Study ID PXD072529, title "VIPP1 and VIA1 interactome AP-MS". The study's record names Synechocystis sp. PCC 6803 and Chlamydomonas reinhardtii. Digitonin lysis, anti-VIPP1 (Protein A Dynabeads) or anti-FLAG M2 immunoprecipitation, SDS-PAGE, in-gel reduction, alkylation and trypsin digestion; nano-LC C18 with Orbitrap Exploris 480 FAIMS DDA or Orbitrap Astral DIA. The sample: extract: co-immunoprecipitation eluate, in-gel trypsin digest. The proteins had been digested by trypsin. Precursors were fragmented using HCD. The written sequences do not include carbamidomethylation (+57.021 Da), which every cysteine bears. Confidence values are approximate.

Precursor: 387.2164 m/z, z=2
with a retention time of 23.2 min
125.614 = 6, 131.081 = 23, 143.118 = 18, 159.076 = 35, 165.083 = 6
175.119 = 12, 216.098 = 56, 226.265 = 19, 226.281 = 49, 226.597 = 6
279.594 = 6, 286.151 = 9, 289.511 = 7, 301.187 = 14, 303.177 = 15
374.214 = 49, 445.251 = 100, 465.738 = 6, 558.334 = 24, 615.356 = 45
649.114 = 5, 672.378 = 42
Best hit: TGGLAAGAR
Conf.: near certain, 99%
Runners-up: none in contention
Precursor error: -1.2 ppm
Share of listed intensity explained: 74%
Bonds covered: 7 of 8
Organism: Chlamydomonas reinhardtii
Residues whose order the peaks leave open: G7-A8
Assignments:
125.614 = 6 unassigned, 131.081 = 23 a2, 143.118 = 18 unassigned, 159.076 = 35 b2, 165.083 = 6 unassigned
175.119 = 12 y1, 216.098 = 56 b3, 226.265 = 19 unassigned, 226.281 = 49 unassigned, 226.597 = 6 unassigned
279.594 = 6 unassigned, 286.151 = 9 y3-17, 289.511 = 7 unassigned, 301.187 = 14 unassigned, 303.177 = 15 y3
374.214 = 49 y4, 445.251 = 100 y5, 465.738 = 6 unassigned, 558.334 = 24 y6, 615.356 = 45 y7
649.114 = 5 unassigned, 672.378 = 42 y8